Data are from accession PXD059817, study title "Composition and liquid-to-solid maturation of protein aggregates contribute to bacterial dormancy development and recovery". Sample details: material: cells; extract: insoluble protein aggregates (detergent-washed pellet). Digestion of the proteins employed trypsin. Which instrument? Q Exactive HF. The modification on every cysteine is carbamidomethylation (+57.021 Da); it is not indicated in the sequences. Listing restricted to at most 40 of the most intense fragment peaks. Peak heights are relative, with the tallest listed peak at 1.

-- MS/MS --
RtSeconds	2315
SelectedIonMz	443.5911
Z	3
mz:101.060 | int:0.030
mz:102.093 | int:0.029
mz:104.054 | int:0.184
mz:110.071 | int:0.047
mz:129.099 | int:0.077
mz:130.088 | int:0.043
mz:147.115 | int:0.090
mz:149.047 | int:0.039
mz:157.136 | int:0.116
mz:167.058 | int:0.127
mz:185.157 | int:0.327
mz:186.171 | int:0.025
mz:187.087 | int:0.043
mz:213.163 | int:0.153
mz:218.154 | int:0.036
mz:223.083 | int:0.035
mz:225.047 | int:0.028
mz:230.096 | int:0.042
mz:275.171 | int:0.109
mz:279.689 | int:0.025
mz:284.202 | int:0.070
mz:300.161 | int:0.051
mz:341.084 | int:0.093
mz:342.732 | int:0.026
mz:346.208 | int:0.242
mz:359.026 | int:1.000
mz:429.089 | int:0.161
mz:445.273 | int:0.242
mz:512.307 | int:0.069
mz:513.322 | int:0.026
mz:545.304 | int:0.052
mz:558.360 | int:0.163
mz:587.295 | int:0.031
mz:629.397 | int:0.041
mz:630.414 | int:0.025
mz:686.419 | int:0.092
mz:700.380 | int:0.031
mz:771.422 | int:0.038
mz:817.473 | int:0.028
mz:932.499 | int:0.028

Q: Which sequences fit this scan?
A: VLALDMGALVAGAK, very high

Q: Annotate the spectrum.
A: 104.054 -> immonium M | 130.088 -> y1-NH3 | 147.115 -> y1 | 213.163 -> b2 | 218.154 -> y2 | 275.171 -> y3 | 279.689 -> y6^2+ | 284.202 -> b3 | 300.161 -> ALD internal | 346.208 -> y4 | 445.273 -> y5 | 512.307 -> b5 | 558.360 -> y6 | 629.397 -> y7 | 686.419 -> y8 | 700.380 -> b7 | 771.422 -> b8 | 817.473 -> y9 | 932.499 -> y10

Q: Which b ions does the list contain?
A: b2, b3, b5, b7 and b8.

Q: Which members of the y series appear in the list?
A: y1, y2, y3, y4, y5, y6, y7, y8, y9 and y10.

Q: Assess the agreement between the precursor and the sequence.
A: m/z (calc) = 443.5917; error = -1.4 ppm.